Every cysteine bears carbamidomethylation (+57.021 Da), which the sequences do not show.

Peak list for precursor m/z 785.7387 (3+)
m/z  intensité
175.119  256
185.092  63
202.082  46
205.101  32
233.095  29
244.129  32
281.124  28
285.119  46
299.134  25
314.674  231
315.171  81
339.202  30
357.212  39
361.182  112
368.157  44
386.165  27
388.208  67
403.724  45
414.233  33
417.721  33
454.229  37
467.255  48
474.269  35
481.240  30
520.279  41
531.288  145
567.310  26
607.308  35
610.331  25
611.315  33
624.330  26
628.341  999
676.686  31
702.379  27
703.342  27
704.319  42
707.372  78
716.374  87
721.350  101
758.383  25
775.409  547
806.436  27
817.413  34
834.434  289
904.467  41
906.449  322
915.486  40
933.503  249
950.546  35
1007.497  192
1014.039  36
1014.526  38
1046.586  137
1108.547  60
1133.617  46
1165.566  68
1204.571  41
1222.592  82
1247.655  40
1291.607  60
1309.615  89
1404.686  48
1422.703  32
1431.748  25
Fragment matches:
  175.12 y1 +R
  361.18 y3 +AD
  474.27 y4 +I
  531.29 y5 +G
  628.34 y6 +P
  314.67 y6++
  775.41 y7 +F
  388.21 y7++
  906.45 y8 +M
  1007.50 y9 +T
  1108.55 y10 +T
  1165.57 y11 +G
  1222.59 y12 +G
  1309.62 y13 +S
  1422.70 y14 +L
  244.13 b2 +KD
  357.21 b3 +L
  520.28 b4 +Y
  607.31 b5 +S
  721.35 b6 +N
  834.43 b7 +I
  417.72 b7++
  933.50 b8 +V
  467.26 b8++
  1046.59 b9 +L
  1133.62 b10 +S
  567.31 b10++
  1247.66 b12 +GG
  624.33 b12++
  610.33 y6-H2O
  611.32 y6-NH3
  758.38 y7-NH3
  1204.57 y12-H2O
  1291.61 y13-H2O
  1404.69 y14-H2O
  339.20 b3-H2O
  703.34 b6-H2O
  704.32 b6-NH3
  817.41 b7-NH3
  915.49 b8-H2O
  1431.75 b14-H2O
  716.37 b14-H2O++
  806.44 a7
  202.08 internal SN
  205.10 internal TM-CO
  233.10 internal TM
  414.23 internal SNIV
  454.23 internal PGIAD
Proposed peptide: KDLYSNIVLSGGTTMFPGIADR
Reliability: 99%
Modified residues: none
Precursor mass error: +0.1 ppm
Measured neutral mass: 2354.194 Da
Stretches of unproven order: K1-D2, A20-D21

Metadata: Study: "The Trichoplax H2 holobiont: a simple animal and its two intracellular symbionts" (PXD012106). Species: Trichoplax sp. H2. Recorded for this sample: material: whole animals. The protease here was trypsin. Setup: Q Exactive, HCD.